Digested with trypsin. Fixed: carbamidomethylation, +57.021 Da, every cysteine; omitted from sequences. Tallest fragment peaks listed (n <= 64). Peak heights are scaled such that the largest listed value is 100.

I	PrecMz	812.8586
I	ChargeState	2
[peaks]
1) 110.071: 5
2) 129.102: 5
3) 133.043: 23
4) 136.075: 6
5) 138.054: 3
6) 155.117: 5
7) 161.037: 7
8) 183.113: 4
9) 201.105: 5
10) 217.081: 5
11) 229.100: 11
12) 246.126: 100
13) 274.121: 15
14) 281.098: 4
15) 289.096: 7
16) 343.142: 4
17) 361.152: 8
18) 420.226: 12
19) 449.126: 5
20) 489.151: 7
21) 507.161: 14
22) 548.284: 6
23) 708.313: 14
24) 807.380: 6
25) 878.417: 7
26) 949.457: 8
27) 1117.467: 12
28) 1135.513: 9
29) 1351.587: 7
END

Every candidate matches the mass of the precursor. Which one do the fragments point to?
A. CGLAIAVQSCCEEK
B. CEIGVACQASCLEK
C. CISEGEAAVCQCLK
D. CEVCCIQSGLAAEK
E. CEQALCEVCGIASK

C, namely CISEGEAAVCQCLK.

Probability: 99%
Peak identities: y1-H2O at 129.102; a1 at 133.043; internal SE at 217.081; a2 at 246.126; b2 at 274.121; internal CQ at 289.096; b3-H2O at 343.142; b3 at 361.152; y3 at 420.226; internal CQC at 449.126; y4 at 548.284; y5 at 708.313; y6 at 807.380; y7 at 878.417; y8 at 949.457; y10 at 1135.513; y12 at 1351.587